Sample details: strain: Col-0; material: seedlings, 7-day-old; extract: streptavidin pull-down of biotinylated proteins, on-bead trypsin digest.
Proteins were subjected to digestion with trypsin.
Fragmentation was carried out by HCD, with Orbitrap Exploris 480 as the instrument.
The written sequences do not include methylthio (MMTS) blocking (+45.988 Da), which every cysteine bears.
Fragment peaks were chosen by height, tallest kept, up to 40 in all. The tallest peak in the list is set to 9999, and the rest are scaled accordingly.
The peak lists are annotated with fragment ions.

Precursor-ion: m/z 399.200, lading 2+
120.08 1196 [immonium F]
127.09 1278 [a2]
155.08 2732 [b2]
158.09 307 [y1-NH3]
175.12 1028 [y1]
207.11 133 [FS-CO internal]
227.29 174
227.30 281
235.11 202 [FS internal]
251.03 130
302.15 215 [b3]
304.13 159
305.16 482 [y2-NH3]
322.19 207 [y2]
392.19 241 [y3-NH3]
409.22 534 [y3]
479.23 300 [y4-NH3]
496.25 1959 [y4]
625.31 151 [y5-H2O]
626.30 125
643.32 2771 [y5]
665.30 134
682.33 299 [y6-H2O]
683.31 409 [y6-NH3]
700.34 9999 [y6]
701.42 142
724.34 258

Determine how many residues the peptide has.
It has 7 residues.

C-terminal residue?
Arginine, written R.

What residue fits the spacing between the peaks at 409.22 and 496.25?
Measured gap 87.03 versus residue mass 87.03: a match to serine (S).

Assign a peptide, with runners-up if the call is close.
PGFSSFR [99%]

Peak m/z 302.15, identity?
Peak at m/z 302.15, assigned b3: the first 3 residues (PGF), charge 1+.

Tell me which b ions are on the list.
b2 and b3.

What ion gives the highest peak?
The peak at m/z 700.34 comes from y6, that is, the last 6 residues (GFSSFR), charge 1+.